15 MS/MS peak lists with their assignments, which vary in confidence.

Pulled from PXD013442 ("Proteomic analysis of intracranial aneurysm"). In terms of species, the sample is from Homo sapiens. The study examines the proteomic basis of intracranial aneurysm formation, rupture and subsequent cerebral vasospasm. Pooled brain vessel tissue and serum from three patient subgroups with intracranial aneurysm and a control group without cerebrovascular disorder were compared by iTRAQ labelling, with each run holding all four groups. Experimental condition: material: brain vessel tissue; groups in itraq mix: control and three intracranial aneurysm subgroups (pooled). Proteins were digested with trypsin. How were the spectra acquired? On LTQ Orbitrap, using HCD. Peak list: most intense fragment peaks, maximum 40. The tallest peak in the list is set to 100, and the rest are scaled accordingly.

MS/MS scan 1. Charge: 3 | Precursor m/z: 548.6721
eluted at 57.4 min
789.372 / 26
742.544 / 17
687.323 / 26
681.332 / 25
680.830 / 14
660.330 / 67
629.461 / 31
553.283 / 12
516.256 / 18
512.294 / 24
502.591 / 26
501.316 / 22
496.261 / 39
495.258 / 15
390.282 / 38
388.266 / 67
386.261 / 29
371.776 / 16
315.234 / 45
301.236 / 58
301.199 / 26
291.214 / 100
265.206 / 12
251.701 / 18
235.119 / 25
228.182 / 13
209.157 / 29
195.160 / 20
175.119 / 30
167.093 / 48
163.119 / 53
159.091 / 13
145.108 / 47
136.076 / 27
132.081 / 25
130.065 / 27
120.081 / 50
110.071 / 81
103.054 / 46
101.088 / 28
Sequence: [+144.1021]-K[+144.1021]LVILEGE[+57.0215]LER
ID confidence: doubtful
Lower-ranked matches: [+144.1021]-K[+144.1021]LVILEGELE[+57.0215]R [doubtful]
These differ only in where the modification sits.
Explained peaks under the best match: 660.33: y_5, 145.11: intact tag, 315.23: b_3^2, 629.46: b_3, 175.12: y_1, 209.16: b_1^2, 789.37: y_6, 742.54: b_4, 371.78: b_4^2

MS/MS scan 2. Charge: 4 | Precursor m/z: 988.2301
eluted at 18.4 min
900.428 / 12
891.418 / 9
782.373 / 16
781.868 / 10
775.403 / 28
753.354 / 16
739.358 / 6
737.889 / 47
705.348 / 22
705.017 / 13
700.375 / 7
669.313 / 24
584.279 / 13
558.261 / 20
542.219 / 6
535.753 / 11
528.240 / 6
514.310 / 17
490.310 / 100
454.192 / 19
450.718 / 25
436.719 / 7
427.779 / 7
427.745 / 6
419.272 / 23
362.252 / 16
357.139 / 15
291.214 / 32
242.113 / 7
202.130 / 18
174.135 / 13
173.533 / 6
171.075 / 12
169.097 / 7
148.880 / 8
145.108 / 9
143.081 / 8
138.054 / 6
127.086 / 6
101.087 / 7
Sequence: [+144.1021]-GAP[+15.9949]GDRGEP[+15.9949]GPP[+15.9949]GPAGFAGPP[+15.9949]GADGQP[+15.9949]GAK[+144.1021]GEP[+15.9949]GDAGAK[+144.1021]
ID confidence: doubtful
Explained peaks: 490.31: y_4, 737.89: y_13^2, 291.21: y_1, 775.40: y_7, 450.72: b_8^2, 669.31: b_13^2, 419.27: y_3, 705.35: y_20^3 13C, 558.26: b_5, 454.19: internal-PP[+15.9949]GAD, 202.13: b_1, 514.31: internal-P[+15.9949]GAK[+144.1021], 782.37: b_16^2 13C, 753.35: b_15^2, 362.25: y_2, 357.14: internal-AP[+15.9949]GD, 705.02: y_20^3, 584.28: b_11^2, 174.14: a_1, 171.08: internal-P[+15.9949]G, 900.43: b_8, 535.75: b_10^2, 781.87: b_16^2, 145.11: intact tag, 143.08: internal-P[+15.9949]G-28, 700.38: internal-P[+15.9949]GAK[+144.1021]GE, 169.10: internal-PA, 242.11: internal-QP[+15.9949], 542.22: internal-P[+15.9949]GADGQ

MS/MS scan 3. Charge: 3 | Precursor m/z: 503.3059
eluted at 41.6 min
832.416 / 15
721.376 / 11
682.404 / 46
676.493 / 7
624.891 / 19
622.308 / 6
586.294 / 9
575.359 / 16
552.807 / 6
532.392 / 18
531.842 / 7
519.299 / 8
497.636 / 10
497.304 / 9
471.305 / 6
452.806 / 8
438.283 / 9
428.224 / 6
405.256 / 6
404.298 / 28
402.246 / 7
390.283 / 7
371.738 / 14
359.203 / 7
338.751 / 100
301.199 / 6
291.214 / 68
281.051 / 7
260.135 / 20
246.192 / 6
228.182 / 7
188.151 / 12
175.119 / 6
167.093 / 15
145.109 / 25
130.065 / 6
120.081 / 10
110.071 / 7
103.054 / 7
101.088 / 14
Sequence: [+144.1021]-DVSSALDK[+144.1021]LK[+144.1021]
ID confidence: confident
Precursor error: -1.6 ppm; Taxon: Homo sapiens; Residues the ladder does not order: S4-A5, L6-D7
Explained peaks: 338.75: y_3^2, 291.21: y_1, 404.30: y_2, 145.11: intact tag, 260.14: b_1, 624.89: y_9^2, 575.36: y_8^2, 832.42: b_7, 497.64: prec-18^3 13C, 497.30: prec-18^3, 586.29: b_5-18, 452.81: y_5^2, 531.84: y_7^2, 359.20: b_2, 676.49: y_3, 428.22: b_3-18, 552.81: b_8^2

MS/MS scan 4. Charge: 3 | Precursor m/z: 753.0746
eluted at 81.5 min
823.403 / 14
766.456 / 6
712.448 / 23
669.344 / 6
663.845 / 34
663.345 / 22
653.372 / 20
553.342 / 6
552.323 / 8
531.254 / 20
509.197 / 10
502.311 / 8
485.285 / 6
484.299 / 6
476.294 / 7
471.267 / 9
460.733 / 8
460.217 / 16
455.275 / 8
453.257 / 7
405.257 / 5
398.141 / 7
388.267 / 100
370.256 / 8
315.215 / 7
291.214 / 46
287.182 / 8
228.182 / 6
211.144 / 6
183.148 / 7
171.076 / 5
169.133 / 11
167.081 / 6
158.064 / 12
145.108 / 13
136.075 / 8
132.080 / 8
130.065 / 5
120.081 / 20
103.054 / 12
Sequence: [+144.1021]-AAPSVTLFPPSSEELQ[-17.0265]ANK[+144.1021]
ID confidence: doubtful
Explained peaks: 291.21: y_1, 653.37: b_6-18, 120.08: immonium F, 145.11: intact tag, 471.27: b_4, 552.32: b_5-18, 287.18: b_2, 476.29: y_3, 453.26: b_4-18, 766.46: b_7-18, 405.26: y_2

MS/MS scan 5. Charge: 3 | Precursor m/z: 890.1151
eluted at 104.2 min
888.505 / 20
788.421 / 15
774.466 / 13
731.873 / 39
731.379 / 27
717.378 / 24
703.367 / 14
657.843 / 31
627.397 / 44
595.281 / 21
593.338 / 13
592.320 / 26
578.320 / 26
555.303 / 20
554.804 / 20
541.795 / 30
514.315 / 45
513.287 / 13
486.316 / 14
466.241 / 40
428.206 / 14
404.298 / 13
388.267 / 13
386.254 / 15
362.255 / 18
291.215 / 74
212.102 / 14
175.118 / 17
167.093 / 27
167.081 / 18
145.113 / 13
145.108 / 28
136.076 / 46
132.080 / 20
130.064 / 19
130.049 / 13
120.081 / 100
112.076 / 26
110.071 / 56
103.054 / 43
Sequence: [+144.1021]-LQQLFNH[+57.0215]TMFILEQEEYQR
ID confidence: leaning
Explained peaks: 120.08: immonium F, 110.07: immonium H, 136.08: immonium Y, 514.32: b_3, 627.40: b_4, 466.24: y_3, 657.84: b_9^2, 541.80: b_7^2, 731.38: b_10^2, 592.32: b_8^2, 595.28: y_4, 888.51: b_6, 175.12: y_1, 386.25: b_2, 486.32: a_3, 774.47: b_5

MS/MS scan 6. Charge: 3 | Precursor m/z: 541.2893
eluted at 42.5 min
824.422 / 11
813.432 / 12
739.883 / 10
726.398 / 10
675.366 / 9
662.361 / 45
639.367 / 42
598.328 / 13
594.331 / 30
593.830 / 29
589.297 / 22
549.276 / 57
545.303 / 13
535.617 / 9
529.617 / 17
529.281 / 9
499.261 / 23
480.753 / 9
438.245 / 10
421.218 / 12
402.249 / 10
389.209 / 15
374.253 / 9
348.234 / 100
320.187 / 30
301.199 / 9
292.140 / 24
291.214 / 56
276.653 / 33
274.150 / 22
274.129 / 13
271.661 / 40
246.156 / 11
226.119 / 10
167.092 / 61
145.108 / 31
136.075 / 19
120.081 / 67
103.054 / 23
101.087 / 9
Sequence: [+144.1021]-EFQLFSSPH[+57.0215]GK[+144.1021]
ID confidence: fairly confident
Precursor error: -2.7 ppm; Taxon: Homo sapiens; Residues the ladder does not order: none
Explained peaks: 348.23: y_2, 120.08: immonium F, 549.28: b_3, 291.21: y_1, 662.36: b_4, 639.37: y_4, 271.66: y_3^2, 145.11: intact tag, 320.19: y_4^2, 292.14: internal-PH[+57.0215], 274.15: b_1, 813.43: y_6, 421.22: b_2, 246.16: a_1, 726.40: y_5, 480.75: y_7^2, 535.62: prec-17^3

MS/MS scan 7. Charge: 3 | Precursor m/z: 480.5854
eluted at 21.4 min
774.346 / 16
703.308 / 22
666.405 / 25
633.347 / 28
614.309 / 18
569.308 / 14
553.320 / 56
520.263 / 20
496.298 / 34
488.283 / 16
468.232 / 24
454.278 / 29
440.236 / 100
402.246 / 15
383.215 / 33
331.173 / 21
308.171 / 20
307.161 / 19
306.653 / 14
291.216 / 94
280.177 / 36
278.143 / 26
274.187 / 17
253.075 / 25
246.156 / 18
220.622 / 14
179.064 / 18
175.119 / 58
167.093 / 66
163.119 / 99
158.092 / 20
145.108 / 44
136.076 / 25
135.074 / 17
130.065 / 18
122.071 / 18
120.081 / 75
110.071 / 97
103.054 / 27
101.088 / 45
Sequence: [+144.1021]-HFC[+57.0215]GGALIH[+57.0215]AR
ID confidence: leaning
Explained peaks: 440.24: y_3, 110.07: immonium H, 120.08: immonium F, 175.12: y_1, 553.32: y_4, 145.11: intact tag, 666.41: y_5, 703.31: b_5, 158.09: y_1-17, 246.16: y_2, 774.35: b_6, 220.62: y_3^2

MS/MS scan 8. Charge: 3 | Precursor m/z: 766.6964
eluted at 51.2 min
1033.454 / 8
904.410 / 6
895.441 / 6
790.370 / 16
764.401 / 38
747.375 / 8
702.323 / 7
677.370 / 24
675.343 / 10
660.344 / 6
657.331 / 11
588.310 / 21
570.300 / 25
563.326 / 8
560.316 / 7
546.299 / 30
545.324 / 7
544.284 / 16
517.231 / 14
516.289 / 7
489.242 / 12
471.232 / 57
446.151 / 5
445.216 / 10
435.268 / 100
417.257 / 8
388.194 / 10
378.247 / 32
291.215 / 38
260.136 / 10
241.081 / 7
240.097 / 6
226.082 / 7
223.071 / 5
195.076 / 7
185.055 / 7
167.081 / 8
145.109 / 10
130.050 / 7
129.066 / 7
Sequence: [+144.1021]-DQTVSDNELQEMSNQGSK[+144.1021]
ID confidence: confident
Precursor error: -0.5 ppm; Taxon: Homo sapiens; Residues the ladder does not order: L9-E11
Explained peaks: 435.27: y_3, 471.23: b_3-18, 764.40: y_6, 291.22: y_1, 378.25: y_2, 546.30: y_4-17, 570.30: b_4-18, 677.37: y_5, 588.31: b_4, 790.37: b_6, 489.24: b_3, 657.33: b_5-18, 675.34: b_5, 388.19: b_2, 145.11: intact tag, 260.14: b_1, 417.26: y_3-18, 563.33: y_4, 1033.45: b_8, 747.38: y_6-17, 560.32: a_4, 895.44: y_7, 660.34: y_5-17, 904.41: b_7, 446.15: internal-SDNE

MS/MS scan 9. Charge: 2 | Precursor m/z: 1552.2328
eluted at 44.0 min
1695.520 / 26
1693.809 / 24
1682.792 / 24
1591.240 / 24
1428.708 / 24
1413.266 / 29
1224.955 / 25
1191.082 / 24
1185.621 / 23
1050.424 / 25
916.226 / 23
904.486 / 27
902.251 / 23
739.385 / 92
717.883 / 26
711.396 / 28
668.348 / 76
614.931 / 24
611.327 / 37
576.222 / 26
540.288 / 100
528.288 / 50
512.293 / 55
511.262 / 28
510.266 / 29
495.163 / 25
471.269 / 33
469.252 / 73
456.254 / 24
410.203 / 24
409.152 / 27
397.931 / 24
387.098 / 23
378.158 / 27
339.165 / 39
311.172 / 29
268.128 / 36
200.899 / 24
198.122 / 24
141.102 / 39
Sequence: [+144.1021]-GPP[+15.9949]GAAGAP[+15.9949]GPQGFQGPAGEP[+15.9949]GEP[+15.9949]GQTGPAGAR
ID confidence: doubtful
Explained peaks: 540.29: b_5, 739.39: b_8, 668.35: b_7, 469.25: b_4, 512.29: a_5, 528.29: y_6, 339.17: internal-PP[+15.9949]GA, 611.33: b_6, 268.13: internal-PP[+15.9949]G, 471.27: y_5, 511.26: y_6-17, 410.20: internal-PP[+15.9949]GAA

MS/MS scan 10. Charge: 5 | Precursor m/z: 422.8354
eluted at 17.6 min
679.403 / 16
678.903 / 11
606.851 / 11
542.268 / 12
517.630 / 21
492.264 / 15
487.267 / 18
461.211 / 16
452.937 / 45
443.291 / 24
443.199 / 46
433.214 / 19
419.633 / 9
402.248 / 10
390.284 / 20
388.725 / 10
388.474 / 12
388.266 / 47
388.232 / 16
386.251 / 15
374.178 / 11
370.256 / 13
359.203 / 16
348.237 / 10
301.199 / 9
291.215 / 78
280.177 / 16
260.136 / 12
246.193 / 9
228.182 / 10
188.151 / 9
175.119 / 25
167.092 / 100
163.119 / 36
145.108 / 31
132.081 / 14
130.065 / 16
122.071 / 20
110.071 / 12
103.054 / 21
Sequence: [+144.1021]-DNSVH[+57.0215]WERPQK[+144.1021]PK[+144.1021]
ID confidence: fairly confident
Precursor error: -1.8 ppm; Taxon: Homo sapiens; Residues the ladder does not order: W6-R8, P9-K11
Explained peaks: 291.22: y_1, 388.27: y_2, 443.20: b_3-18, 452.94: y_8^3, 145.11: intact tag, 443.29: y_5^2, 517.63: y_9^3, 433.21: a_3, 461.21: b_3, 679.40: y_8^2 13C, 386.25: y_4-17^2, 370.26: y_2-18, 260.14: b_1, 542.27: b_4-18, 110.07: immonium H, 678.90: y_8^2, 374.18: b_2

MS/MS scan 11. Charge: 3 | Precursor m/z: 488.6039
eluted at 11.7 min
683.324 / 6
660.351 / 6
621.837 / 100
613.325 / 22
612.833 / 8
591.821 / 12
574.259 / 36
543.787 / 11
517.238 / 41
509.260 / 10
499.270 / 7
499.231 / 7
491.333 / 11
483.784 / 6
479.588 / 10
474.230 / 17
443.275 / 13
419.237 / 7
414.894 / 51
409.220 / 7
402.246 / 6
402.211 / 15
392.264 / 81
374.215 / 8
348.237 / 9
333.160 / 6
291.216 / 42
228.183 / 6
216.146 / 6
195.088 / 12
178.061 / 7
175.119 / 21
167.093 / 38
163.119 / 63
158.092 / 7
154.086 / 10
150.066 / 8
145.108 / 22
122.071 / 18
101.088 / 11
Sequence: [+144.1021]-DTHK[+144.1021]SE[-18.0106]IAHR
ID confidence: doubtful
Lower-ranked matches: [+144.1021]-DTHK[+144.1021]S[-18.0106]EIAHR [doubtful]
These differ only in where the modification sits.
Explained peaks under the best match: 145.11: intact tag, 175.12: y_1, 158.09: y_1-17, 483.78: y_7^2

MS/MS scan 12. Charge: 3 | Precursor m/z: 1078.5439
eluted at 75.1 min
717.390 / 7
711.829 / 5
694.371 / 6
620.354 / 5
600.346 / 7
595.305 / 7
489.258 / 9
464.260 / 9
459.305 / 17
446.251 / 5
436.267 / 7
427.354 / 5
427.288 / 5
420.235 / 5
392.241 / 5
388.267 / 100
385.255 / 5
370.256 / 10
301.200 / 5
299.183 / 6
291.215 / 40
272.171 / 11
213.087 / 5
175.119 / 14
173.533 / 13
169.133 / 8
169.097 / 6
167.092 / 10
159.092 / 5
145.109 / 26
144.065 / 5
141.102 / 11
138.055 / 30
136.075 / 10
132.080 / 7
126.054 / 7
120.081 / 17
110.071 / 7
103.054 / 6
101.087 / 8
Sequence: [+144.1021]-ATFMVGSYGPRPEEYEFLTPVEEAPK[+144.1021] with an M+1 precursor
ID confidence: fairly confident
Taxon: Homo sapiens; Residues the ladder does not order: A1-F3, G6-V21
Explained peaks: 388.27: y_2, 291.22: y_1, 145.11: intact tag, 120.08: immonium F, 459.31: y_3, 141.10: internal-AP-28, 136.08: immonium Y, 370.26: y_2-18, 464.26: b_3, 436.27: a_3, 717.39: y_5, 595.31: b_4, 694.37: b_5, 169.10: internal-AP, 299.18: b_2-18, 446.25: b_3-18

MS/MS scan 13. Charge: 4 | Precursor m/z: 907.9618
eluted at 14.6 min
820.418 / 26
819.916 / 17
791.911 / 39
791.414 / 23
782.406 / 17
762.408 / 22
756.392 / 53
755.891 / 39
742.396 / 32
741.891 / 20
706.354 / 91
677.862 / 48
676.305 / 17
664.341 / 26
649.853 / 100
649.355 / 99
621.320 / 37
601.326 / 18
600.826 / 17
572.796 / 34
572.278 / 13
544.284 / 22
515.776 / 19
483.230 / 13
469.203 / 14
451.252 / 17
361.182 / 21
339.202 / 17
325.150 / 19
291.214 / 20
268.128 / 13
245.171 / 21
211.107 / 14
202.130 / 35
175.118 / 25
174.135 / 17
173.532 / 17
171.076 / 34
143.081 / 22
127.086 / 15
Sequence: [+144.1021]-GAP[+15.9949]GEK[+144.1021]GEGGPP[+15.9949]GVAGPP[+15.9949]GGSGPAGPP[+15.9949]GP[+15.9949]QGVK[+144.1021]GER
ID confidence: doubtful
Lower-ranked matches: [+144.1021]-GAP[+15.9949]GEK[+144.1021]GEGGPP[+15.9949]GVAGPP[+15.9949]GGSGPAGP[+15.9949]P[+15.9949]GPQGVK[+144.1021]GER [doubtful]
These differ only in where the modification sits.
Explained peaks under the best match: 649.85: y_11^2 13C, 649.36: y_11^2, 706.35: b_13^2, 756.39: b_14^2 13C, 677.86: y_12^2, 791.91: b_15^2 13C, 755.89: b_14^2, 621.32: b_11^2, 202.13: b_1, 171.08: internal-P[+15.9949]G, 572.80: b_10^2, 820.42: b_16^2 13C, 664.34: y_20^3, 175.12: y_1, 791.41: b_15^2, 544.28: b_9^2, 143.08: internal-P[+15.9949]G-28, 245.17: a_2, 361.18: y_3, 515.78: b_8^2, 325.15: internal-GGPP[+15.9949], 601.33: y_10^2 13C, 600.83: y_10^2, 782.41: b_15-18^2, 819.92: b_16^2, 174.14: a_1, 451.25: b_7^2, 211.11: internal-PP[+15.9949], 469.20: internal-P[+15.9949]GP[+15.9949]QG, 572.28: b_5, 268.13: internal-GPP[+15.9949]

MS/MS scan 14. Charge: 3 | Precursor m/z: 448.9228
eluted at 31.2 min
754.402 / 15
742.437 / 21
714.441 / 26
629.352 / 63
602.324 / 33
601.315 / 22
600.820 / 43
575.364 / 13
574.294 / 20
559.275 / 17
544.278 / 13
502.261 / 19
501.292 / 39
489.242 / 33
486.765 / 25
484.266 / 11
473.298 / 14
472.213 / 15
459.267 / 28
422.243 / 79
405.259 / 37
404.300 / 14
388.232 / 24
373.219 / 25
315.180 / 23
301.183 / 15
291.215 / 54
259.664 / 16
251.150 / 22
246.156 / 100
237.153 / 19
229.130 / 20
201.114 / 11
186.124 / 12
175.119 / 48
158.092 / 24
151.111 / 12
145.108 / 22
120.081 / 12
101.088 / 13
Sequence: [+144.1021]-RAEQLLQDAR with an M+1 precursor
ID confidence: confident
Taxon: Homo sapiens; Residues the ladder does not order: Q7-D8
Explained peaks: 246.16: y_2, 422.24: y_7^2, 629.35: b_4, 175.12: y_1, 501.29: b_3, 489.24: y_4, 602.32: y_5, 714.44: a_5, 486.77: y_8^2, 158.09: y_1-17, 315.18: b_4^2, 145.11: intact tag, 251.15: b_3^2, 742.44: b_5, 229.13: y_2-17, 472.21: y_4-17, 473.30: a_3, 151.11: b_1^2, 484.27: b_3-17

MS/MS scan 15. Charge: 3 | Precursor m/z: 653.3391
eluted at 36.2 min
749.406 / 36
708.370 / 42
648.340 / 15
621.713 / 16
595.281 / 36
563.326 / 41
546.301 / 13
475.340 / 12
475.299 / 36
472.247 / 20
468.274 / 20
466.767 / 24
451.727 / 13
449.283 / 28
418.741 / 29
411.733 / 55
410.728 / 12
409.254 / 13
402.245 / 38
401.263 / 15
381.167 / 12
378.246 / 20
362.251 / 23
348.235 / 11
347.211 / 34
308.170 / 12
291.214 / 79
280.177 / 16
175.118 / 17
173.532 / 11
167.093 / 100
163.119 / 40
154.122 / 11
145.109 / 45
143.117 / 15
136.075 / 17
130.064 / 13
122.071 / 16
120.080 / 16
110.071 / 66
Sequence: [+144.1021]-YSAELH[+57.0215]VAHWNSAK[+144.1021]
ID confidence: tentative
Lower-ranked matches: [+144.1021]-YSAELHVAH[+57.0215]WNSAK[+144.1021] [doubtful]
These differ only in where the modification sits.
Explained peaks under the best match: 291.21: y_1, 110.07: immonium H, 145.11: intact tag, 708.37: b_5, 563.33: y_4, 595.28: b_4, 749.41: y_5, 449.28: y_3, 362.25: y_2, 136.08: immonium Y, 280.18: a_1, 451.73: b_6^2, 546.30: y_4-17, 308.17: b_1